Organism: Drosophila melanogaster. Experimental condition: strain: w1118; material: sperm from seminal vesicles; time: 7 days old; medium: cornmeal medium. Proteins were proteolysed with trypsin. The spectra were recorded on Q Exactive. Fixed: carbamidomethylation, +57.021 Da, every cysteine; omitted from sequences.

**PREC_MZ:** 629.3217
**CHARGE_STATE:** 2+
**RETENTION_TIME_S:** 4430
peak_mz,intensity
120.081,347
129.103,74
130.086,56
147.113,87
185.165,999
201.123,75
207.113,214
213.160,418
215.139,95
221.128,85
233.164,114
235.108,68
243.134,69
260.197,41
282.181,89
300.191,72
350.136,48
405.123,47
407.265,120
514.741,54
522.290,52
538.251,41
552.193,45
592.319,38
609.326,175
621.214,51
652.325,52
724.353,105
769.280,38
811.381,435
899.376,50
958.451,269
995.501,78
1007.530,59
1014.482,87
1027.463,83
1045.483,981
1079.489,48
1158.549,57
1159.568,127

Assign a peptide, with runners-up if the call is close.
VLSFSDSDFLK
Reliability: 99%
Other possibilities: n/a

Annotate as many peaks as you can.
120.081: imm(F), 129.103: y1-H2O+, 130.086: y1-NH3+, 147.113: y1+, 185.165: a2+, 201.123: LS internal, 207.113: SF-CO internal, 213.160: b2+, 235.108: SF internal, 260.197: y2+, 282.181: b3-H2O+, 300.191: b3+, 350.136: FSD internal, 405.123: SDSD internal, 407.265: y3+, 522.290: y4+, 609.326: y5+, 724.353: y6+, 811.381: y7+, 958.451: y8+, 1027.463: y9-H2O+, 1045.483: y9+

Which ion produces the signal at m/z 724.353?
The ion at m/z 724.353 is y6+, corresponding to the last 6 residues (DSDFLK), charge 1+.

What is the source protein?
Dynein-1, subspecies f (Dhc98D, Q9VAV5), residues 4067 to 4077 (shared; other genes: 1).